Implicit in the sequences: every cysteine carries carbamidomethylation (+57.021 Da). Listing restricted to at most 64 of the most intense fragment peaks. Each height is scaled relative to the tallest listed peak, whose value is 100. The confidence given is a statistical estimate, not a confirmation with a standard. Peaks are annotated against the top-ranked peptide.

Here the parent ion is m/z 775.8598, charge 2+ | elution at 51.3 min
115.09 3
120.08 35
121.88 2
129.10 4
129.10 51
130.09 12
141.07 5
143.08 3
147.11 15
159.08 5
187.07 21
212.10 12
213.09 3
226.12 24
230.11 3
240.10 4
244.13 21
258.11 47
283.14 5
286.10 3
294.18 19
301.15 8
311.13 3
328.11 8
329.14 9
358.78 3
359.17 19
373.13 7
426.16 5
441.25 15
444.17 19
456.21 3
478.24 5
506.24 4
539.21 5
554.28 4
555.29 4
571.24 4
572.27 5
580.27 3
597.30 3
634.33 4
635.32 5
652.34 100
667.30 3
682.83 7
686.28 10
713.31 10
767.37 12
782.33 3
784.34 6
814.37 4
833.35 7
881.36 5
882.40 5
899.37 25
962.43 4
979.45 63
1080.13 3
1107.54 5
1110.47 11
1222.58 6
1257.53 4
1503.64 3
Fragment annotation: internal AA-CO 115.09, imm(F) 120.08, y1-H2O 129.10, y1-NH3 130.09, internal AA 143.08, y1 147.11, a2 159.08, b2 187.07, internal PN 212.10, internal PD 213.09, a3 230.11, b3-H2O 240.10, internal DK 244.13, b3 258.11, y2 294.18, a4 301.15, b4-H2O 311.13, internal PDD 328.11, b4 329.14, internal PNF 359.17, internal DAAD 373.13, b5-H2O 426.16, y3 441.25, b5 444.17, internal DKPD 456.21, internal PNFF 506.24, internal PDDPN 539.21, y9^2+ 554.28, y4 555.29, b6 572.27, y5-NH3 635.32, y5 652.34, y12^2+ 682.83, internal PDDPNF 686.28, y6 767.37, b8 784.34, b9-H2O 881.36, y7 882.40, b9 899.37, y8-NH3 962.43, y8 979.45, y9 1107.54, b11 1110.47, y10 1222.58, b12 1257.53
Peptide: ADAADKPDDPNFFK
Certainty: 0.99
PTMs: none | Precursor error: +0.1 ppm | Intensity explained: 87% | Bonds covered: 12 of 13 | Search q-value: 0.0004 | Measured neutral mass: 1549.705 Da | Termini: one end was not made by the enzyme | Order not fixed by the main ion series: A1-D2

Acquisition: The sample was prepared from Sparus aurata. Conditions of this sample: material: liver; trial: overcrowding; time: 54 days. Digestion protease: trypsin. The spectra were recorded on Q Exactive.